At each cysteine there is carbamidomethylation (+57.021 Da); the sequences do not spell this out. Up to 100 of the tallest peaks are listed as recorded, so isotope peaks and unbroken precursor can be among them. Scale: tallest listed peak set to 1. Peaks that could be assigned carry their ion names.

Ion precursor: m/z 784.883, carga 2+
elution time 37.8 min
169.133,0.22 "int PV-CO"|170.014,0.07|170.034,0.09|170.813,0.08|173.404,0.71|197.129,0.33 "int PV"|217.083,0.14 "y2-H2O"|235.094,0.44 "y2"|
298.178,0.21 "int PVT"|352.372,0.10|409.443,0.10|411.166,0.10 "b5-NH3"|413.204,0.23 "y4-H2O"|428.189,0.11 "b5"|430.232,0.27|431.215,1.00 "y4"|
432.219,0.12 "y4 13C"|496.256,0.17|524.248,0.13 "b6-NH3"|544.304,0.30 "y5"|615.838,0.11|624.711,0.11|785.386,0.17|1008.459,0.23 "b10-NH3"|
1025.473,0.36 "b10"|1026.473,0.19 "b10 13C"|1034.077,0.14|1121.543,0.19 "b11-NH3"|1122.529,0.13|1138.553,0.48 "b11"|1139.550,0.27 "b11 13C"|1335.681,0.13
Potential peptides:
1. AGNNAITYGYLPVTD, probability 0.90
Molecular formula: C70H105N17O24
Monoisotopic mass: 1567.7518 Da
Measured neutral mass: 1567.751 Da
Cleavage: one end was not made by the enzyme

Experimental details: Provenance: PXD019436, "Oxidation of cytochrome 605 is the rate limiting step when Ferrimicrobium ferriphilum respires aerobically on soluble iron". The biological material was derived from Ferrimicrobium acidiphilum DSM 19497. The sample: strain: DSM 19497; material: cells. Digestion enzyme: trypsin. Run on Orbitrap Fusion, fragmented with HCD.